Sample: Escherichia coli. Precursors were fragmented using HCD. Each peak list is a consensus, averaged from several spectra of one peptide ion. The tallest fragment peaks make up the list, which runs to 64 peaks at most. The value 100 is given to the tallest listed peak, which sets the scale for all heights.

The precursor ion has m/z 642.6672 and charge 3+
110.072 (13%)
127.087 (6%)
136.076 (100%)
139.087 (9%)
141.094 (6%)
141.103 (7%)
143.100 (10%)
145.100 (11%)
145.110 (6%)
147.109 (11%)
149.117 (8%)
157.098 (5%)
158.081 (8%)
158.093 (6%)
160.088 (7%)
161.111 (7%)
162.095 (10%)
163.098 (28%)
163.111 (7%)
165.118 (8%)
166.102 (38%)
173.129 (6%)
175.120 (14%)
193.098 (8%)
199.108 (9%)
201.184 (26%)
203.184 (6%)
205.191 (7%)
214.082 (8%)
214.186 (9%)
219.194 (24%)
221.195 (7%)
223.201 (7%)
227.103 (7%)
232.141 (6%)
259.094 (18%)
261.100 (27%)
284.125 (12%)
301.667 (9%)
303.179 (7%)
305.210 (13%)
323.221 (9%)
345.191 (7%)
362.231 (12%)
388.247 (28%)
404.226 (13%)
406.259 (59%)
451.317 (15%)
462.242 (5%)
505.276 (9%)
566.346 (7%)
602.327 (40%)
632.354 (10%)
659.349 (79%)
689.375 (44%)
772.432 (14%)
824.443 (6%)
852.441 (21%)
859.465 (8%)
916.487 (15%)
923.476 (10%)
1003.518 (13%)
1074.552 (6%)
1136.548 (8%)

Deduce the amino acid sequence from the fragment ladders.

Precursor record: m/z 642.6672 | charge 3+ | neutral mass 1924.980 Da.

The y-ion series, read from the C-terminus, with a start of 19.018 (water plus a proton):
y1 175.120: +156.102 = R
y2 232.141: +57.021 = G
y3 303.179: +71.038 = A
y4 404.226: +101.047 = T
y5 505.276: +101.050 = T
y6 602.327: +97.051 = P
y7 659.349: +57.022 = G
y8 772.432: +113.083 = L/I
y9 859.465: +87.033 = S
y10 916.487: +57.022 = G
y11 1003.518: +87.031 = S
y12 1074.552: +71.034 = A
From the last y ion to the whole peptide (MH+): 851.44 = an unassigned stretch

b ions in order from the N-terminus, measured from a proton (1.007):
b1 406.259: +405.252 = T with the terminal +304.21
b3 632.354: +226.095 = a gap that fits E + P (order open)
b4 689.375: +57.021 = G
b5 852.441: +163.066 = Y
b6 923.476: +71.035 = A

What the steps support is [+304.2054]-T[gap 226.095]GYASGSLGPTTAGR; they leave the rest open. L stands for leucine or isoleucine, which have the same mass.

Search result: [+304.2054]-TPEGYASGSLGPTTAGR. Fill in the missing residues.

226.095 Da is PE, whose residues add up to 226.095.
Peptide mass: 1924.980 Da (calculated).

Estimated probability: 0.99
Marked peaks:
136.08,imm Y
158.09,y1-NH3+
175.12,y1+
199.11,int. PT
227.10,int. PE
232.14,y2+
284.13,int. PEG
301.67,y6++
303.18,y3+
305.21,intact tag
404.23,y4+
406.26,b1+
505.28,y5+
602.33,y6+
632.35,b3+
659.35,y7+
689.38,b4+
772.43,y8+
824.44,a5+
852.44,b5+
859.47,y9+
916.49,y10+
923.48,b6+
1003.52,y11+
1074.55,y12+
1136.55,b9-H2O+